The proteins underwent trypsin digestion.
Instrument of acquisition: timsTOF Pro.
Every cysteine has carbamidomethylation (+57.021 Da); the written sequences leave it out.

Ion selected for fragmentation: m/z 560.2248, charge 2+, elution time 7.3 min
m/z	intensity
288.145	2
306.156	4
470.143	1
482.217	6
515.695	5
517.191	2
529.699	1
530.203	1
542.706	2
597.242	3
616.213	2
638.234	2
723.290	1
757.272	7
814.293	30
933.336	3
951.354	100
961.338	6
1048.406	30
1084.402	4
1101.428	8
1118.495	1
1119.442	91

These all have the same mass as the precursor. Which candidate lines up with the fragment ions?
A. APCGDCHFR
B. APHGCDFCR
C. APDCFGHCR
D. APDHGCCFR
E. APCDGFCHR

B
Counting the matched b and y ions gives 2 for A, 8 for B, 2 for C, 4 for D and 2 for E.

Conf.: 99%
Ion assignments: 288.15: b3-H2O; 306.16: b3; 470.14: int(HGCD); 482.22: y3; 597.24: y4; 638.23: b6; 757.27: y5; 814.29: y6; 933.34: y7-H2O; 951.35: y7; 1048.41: y8; 1119.44: precursor